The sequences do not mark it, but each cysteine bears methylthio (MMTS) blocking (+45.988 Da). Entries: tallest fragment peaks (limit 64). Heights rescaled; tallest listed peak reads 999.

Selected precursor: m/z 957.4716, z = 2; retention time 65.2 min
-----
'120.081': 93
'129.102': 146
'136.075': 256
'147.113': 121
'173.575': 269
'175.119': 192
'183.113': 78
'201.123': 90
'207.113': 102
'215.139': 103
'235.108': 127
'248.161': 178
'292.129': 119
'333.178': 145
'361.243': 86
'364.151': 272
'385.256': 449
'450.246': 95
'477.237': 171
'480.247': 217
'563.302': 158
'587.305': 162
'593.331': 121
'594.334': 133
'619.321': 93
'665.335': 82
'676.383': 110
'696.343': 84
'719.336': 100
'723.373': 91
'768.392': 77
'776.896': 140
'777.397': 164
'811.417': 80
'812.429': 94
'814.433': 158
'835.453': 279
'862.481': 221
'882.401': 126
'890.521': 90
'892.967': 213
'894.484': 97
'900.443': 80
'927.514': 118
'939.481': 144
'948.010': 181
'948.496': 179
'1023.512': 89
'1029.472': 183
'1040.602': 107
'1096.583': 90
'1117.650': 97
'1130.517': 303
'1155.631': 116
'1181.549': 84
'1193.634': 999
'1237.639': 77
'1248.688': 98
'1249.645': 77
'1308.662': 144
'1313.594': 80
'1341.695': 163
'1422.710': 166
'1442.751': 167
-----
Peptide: LSYQNDPSFGSYAVPIR
Assignment confidence: 99%
Mods: none; Chemical formula: C87H128N22O27; Monoisotopic mass: 1912.9319 Da; Precursor mass error: -1.7 ppm; Backbone bonds with an ion: 8 of 16; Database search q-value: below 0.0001; Source protein: Desmocollin-2 (Dsc2, P55292)
Assigned peaks: 120.081: imm. F | 136.075: imm. Y | 175.119: y1 | 183.113: b2-H2O | 201.123: b2 | 292.129: internal SFG | 385.256: y3 | 862.481: y8 | 1096.583: y10 | 1193.634: y11 | 1308.662: y12 | 1422.710: y13

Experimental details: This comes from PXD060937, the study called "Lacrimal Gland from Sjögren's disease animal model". Source species: Mus musculus. The proteins underwent trypsin digestion. How were the spectra acquired? On Orbitrap Fusion ETD, using HCD.